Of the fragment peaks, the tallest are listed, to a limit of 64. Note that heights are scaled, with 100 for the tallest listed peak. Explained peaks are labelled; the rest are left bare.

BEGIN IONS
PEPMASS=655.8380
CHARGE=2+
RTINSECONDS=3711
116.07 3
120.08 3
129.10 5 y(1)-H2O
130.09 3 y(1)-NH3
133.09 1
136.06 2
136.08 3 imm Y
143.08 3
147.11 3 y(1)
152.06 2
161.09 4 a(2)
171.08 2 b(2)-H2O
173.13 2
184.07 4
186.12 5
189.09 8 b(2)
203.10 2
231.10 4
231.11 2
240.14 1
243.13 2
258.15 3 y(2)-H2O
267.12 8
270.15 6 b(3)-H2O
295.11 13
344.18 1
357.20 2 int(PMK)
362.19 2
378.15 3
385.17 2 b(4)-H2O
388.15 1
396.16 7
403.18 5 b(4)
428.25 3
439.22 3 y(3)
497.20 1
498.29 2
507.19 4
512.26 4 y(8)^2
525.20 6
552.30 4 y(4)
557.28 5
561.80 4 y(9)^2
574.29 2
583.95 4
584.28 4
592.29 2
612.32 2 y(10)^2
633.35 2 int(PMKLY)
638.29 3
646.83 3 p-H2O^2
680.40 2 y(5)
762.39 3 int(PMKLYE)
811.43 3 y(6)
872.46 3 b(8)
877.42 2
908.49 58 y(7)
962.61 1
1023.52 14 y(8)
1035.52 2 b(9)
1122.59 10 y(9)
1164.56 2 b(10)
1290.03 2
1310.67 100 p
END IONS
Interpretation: STVDPMKLYEK - 99%
Mods: none
Precursor error: +2.0 ppm
Explained intensity: 70%
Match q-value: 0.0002
Observed mass: 1309.661 Da
Order not fixed by the main ion series: none

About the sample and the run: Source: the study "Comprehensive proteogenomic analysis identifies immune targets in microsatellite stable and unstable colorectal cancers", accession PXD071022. The sample was sourced from Homo sapiens. Recorded for this sample: material: primary tumor tissue (colon); clinical group: gastrointestinal stromal tumor; extract: HLA class I peptides (W6/32 immunoprecipitation). Digestion: none; peptides measured without protease treatment. Tandem mass spectra were obtained on Orbitrap Ascend.